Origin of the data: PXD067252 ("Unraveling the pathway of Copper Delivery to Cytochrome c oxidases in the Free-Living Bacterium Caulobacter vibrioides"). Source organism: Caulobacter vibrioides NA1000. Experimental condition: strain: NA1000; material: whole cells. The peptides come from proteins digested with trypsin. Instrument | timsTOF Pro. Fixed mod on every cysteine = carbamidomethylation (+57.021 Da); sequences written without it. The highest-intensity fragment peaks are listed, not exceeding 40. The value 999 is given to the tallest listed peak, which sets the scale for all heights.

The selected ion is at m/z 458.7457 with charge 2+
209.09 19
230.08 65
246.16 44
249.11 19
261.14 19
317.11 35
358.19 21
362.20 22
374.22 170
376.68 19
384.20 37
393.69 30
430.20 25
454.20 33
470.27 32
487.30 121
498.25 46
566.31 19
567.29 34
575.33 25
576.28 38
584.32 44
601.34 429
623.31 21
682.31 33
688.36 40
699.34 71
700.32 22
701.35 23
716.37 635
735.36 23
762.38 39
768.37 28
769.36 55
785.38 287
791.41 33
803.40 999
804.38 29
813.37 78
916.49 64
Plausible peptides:
* LSDNLQAR (high, 99%)
Calculated monoisotopic mass: 915.4774 Da; Mass error: -0.6 ppm; Explained intensity: 72%; Cleavages seen: 6 of 7; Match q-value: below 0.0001; Source protein: Replicative DNA helicase (CCNA_01737, A0A0H3C7A8); Location: 48-55; Measured neutral mass: 915.477 Da
Peak labels:
230.08,int DN
246.16,y(2)
317.11,int SDN
374.22,y(3)
393.69,y(7)-NH3++
430.20,b(4)
470.27,y(4)-NH3
487.30,y(4)
584.32,y(5)-NH3
601.34,y(5)
699.34,y(6)-NH3
716.37,y(6)
803.40,y(7)
916.49,precursor